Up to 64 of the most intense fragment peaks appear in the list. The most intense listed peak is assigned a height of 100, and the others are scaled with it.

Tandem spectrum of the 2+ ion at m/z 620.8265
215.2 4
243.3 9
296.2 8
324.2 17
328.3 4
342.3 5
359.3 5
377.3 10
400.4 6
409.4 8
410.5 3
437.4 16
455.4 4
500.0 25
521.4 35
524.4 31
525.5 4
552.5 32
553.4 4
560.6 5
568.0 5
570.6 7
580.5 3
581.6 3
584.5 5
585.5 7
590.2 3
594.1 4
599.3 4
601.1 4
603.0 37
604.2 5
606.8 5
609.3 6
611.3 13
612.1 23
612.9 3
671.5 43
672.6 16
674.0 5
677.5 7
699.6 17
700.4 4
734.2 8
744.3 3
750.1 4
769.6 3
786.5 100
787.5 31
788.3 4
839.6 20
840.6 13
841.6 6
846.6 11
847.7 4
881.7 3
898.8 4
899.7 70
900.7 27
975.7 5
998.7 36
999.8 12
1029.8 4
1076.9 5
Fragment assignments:
m/z 215.2: a2
m/z 243.3: b2
m/z 324.2: b3-H2O
m/z 342.3: b3
m/z 359.3: y3-H2O
m/z 377.3: y3
m/z 437.4: b4-H2O
m/z 455.4: b4
m/z 500.0: y8²⁺
m/z 524.4: y4
m/z 525.5: y4 M+1
m/z 552.5: b5-H2O
m/z 553.4: b5-H2O M+1
m/z 612.1: precursor-H2O²⁺
m/z 671.5: y5
m/z 672.6: y5 M+1
m/z 699.6: b6-H2O
m/z 700.4: b6-H2O M+1
m/z 786.5: y6
m/z 787.5: y6 M+1
m/z 846.6: b7-H2O
m/z 847.7: b7-H2O M+1
m/z 899.7: y7
m/z 900.7: y7 M+1
m/z 975.7: b8-H2O
m/z 998.7: y8
m/z 999.8: y8 M+1
Best hit: ELVLDFFETK (confidence 0.99)
Mods: none
Chemical formula: C59H89N11O18
Mass error: -0.2 ppm
Backbone bonds with an ion: 6 of 9
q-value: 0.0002
Neutral mass: 1239.638 Da

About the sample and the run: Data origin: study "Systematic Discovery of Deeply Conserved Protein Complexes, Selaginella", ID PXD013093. The sample analysed here came from Selaginella moellendorffii. Sample conditions: run type: fraction series; material: green tissue; extract: native protein extract, size exclusion chromatography; fraction: SEC fraction 04. The proteins had been digested by trypsin. MS instrument: Orbitrap Fusion Lumos. Expect fragment mass errors of up to 0.5 m/z.